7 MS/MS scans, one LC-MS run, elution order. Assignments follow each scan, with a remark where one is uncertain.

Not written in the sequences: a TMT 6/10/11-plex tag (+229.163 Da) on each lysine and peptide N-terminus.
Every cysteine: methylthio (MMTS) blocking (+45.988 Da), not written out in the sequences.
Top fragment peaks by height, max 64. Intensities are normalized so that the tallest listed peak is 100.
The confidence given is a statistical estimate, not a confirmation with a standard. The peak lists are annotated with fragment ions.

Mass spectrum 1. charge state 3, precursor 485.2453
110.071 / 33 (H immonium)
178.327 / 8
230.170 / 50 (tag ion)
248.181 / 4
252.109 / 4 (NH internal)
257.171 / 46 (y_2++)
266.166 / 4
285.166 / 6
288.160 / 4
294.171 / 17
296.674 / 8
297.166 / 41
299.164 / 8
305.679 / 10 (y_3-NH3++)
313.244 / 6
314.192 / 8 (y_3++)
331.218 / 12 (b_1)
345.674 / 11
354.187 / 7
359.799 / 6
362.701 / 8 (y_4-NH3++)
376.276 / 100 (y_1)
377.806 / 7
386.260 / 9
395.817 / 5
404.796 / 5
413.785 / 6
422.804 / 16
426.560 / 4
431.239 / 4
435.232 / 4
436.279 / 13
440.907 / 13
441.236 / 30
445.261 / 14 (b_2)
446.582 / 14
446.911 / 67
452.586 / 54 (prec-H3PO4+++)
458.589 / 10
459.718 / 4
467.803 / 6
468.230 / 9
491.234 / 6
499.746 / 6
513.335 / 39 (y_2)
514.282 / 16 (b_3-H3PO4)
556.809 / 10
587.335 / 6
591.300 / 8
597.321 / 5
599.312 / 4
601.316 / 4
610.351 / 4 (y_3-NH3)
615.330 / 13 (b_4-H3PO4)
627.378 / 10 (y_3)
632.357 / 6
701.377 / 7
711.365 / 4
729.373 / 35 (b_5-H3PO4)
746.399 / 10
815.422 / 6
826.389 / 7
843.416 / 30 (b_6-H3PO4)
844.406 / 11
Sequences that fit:
1) TNS(ph)TNNHK, 0.85
2) TNST(ph)NNHK, 0.15
Localization is not certain.
PTMs: phosphorylation on S3
From protein: Neuroplastin (Nptn, P97300)
Taxon: Mus musculus

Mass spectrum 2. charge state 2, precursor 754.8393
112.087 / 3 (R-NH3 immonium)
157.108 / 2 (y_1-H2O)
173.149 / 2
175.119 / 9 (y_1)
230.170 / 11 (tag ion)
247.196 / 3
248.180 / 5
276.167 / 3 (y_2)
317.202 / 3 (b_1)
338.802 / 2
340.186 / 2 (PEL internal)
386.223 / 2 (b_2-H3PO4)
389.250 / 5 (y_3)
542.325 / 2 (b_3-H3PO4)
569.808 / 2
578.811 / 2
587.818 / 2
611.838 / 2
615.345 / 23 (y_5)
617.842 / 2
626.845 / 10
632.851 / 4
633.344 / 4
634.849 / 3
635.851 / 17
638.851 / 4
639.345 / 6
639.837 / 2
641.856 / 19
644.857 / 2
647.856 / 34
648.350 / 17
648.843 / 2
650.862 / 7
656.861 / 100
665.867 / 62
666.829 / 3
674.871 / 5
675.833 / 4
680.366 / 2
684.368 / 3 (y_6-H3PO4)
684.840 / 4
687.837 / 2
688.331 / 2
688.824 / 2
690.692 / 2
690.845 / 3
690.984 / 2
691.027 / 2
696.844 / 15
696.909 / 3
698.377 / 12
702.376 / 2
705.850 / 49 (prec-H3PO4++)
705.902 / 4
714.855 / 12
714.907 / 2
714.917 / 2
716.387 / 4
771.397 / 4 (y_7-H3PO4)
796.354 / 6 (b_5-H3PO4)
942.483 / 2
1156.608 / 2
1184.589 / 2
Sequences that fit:
1) SS(ph)RSS(ph)PELTR, 0.55
2) SS(ph)RS(ph)SPELTR, 0.35
3) S(ph)SRSS(ph)PELTR, 0.05
Localization is not certain.
From protein: Serine/arginine repetitive matrix protein 2 (Srrm2, Q8BTI8)
Taxon: Mus musculus

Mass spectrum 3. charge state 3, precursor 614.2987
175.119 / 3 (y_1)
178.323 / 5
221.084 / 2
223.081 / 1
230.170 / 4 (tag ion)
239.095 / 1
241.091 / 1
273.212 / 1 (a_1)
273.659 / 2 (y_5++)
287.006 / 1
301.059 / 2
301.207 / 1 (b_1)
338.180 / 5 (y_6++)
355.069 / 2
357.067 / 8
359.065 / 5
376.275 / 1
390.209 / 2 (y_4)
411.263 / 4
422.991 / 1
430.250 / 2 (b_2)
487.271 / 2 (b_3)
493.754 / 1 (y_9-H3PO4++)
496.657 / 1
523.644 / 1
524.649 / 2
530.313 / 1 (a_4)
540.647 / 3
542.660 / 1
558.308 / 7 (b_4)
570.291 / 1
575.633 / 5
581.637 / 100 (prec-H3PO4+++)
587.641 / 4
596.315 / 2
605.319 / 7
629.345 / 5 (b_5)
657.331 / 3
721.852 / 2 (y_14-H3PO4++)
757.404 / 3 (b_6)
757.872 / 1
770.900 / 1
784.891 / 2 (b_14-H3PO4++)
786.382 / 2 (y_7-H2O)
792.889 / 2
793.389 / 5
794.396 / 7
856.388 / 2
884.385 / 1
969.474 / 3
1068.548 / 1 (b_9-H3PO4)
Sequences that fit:
1) AEGAAQLS(ph)EERAGSR, 0.99
PTMs: phosphorylation on S8
From protein: Bcl-2-like protein 13 (Bcl2l13, P59017)
Taxon: Mus musculus

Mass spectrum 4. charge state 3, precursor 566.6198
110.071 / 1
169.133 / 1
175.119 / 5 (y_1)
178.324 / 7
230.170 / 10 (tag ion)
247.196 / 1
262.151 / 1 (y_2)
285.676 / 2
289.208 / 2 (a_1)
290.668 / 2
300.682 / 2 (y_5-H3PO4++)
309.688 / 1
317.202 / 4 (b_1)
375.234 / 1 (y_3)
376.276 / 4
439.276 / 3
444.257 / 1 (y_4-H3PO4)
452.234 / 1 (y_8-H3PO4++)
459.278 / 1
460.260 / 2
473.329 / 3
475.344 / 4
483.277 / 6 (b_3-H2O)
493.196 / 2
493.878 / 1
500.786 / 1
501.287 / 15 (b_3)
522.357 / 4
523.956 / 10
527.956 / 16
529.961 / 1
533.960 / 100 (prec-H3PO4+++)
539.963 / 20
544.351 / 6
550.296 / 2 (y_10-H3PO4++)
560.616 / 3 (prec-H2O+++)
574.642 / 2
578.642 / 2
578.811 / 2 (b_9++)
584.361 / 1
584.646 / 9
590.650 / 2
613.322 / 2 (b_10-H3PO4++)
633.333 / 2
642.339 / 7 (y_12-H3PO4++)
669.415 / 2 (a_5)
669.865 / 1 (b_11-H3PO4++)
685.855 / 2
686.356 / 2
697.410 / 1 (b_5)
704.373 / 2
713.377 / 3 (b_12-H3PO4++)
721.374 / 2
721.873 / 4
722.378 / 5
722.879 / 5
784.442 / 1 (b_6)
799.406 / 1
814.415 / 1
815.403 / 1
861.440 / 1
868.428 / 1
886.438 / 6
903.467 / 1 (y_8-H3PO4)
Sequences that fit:
1) SPSPVSSERS(ph)LSR, 0.95
PTMs: phosphorylation on S10
From protein: Titin (Ttn, A2ASS6)
Taxon: Mus musculus

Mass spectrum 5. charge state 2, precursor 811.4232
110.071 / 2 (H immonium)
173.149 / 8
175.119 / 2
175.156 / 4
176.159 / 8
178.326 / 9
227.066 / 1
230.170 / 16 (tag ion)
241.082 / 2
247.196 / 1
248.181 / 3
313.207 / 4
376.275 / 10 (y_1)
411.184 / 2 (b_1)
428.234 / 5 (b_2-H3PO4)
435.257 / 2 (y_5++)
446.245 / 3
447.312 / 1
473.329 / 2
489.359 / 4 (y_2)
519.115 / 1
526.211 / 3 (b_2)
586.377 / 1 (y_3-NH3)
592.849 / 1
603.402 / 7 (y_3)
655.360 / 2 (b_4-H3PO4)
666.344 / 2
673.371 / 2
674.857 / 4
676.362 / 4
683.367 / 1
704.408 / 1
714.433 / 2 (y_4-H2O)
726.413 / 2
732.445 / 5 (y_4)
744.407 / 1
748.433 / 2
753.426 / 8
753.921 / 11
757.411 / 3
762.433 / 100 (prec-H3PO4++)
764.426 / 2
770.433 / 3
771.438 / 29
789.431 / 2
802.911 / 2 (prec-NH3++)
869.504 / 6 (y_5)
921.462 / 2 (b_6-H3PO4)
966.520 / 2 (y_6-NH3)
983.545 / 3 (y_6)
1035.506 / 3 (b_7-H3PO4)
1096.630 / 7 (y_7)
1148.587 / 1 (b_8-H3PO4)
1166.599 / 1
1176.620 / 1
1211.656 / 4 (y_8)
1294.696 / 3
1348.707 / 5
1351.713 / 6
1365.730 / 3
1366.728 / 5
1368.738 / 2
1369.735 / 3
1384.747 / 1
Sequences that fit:
1) T(ph)DLNHENLK, 0.99
PTMs: phosphorylation on T1
From protein: Creatine kinase M-type (Ckm, P07310)
Taxon: Mus musculus

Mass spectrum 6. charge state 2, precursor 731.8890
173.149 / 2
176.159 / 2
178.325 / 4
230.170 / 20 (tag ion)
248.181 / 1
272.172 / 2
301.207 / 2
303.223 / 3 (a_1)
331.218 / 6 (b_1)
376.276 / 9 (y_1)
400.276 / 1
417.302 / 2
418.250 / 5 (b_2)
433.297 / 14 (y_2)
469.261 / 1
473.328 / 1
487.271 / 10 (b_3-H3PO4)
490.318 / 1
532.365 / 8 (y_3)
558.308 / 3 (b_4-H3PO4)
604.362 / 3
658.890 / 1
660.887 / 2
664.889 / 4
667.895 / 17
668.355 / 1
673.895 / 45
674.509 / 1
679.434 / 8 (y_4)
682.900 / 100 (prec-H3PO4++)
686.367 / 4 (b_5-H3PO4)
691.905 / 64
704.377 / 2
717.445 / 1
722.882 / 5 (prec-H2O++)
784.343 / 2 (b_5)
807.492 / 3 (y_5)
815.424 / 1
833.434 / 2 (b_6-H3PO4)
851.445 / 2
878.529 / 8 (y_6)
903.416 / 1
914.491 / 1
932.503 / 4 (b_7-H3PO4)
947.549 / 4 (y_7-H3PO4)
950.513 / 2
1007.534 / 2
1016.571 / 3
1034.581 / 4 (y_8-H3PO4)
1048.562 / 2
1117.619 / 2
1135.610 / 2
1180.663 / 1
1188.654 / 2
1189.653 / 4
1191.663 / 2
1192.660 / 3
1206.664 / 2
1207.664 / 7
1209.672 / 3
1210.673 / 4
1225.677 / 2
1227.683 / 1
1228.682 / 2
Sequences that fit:
1) TSS(ph)AQFVGK, 0.99
PTMs: phosphorylation on S3
From protein: Obscurin (Obscn, A2AAJ9)
Taxon: Mus musculus

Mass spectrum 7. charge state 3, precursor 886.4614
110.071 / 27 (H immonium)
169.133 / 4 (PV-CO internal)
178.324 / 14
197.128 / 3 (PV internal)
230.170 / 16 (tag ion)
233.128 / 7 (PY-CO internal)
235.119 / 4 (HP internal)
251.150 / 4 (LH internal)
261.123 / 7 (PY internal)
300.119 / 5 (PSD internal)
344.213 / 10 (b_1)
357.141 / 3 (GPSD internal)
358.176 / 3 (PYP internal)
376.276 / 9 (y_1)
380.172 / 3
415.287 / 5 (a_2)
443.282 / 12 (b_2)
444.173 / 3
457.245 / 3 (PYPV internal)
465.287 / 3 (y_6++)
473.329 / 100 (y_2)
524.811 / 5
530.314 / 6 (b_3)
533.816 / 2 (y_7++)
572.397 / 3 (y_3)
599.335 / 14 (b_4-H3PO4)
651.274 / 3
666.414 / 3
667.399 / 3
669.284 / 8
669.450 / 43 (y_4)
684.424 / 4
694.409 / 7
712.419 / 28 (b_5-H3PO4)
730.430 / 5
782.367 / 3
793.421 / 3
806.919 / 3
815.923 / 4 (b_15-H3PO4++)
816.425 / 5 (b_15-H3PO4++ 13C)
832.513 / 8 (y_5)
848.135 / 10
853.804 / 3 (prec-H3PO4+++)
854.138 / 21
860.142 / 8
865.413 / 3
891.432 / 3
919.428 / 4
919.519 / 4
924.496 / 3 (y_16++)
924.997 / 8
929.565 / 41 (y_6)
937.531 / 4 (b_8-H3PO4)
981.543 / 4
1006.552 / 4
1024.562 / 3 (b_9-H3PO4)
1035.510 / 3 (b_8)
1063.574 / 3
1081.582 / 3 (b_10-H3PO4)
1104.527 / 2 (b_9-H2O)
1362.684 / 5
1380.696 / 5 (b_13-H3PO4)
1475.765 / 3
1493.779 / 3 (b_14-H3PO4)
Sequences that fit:
1) NVSS(ph)LPGASGPSDLHPYPVPK, 0.99
PTMs: phosphorylation on S4
From protein: Proline-rich protein 33 (Prr33, Q8C494)
Taxon: Mus musculus

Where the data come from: In terms of species, the sample is from Mus musculus. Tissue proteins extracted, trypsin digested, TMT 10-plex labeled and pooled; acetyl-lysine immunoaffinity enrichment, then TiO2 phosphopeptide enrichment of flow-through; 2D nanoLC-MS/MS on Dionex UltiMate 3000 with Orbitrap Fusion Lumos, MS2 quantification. Sample conditions: strain: C57BL/6J; material: quadriceps muscle; extract: TiO2 phosphopeptide enrichment (acetyl-lysine flow-through); sex: male; mixed groups: young, aged, aged + Corylin, pooled reference. Digestion was done with trypsin. Source instrument: Orbitrap Fusion Lumos.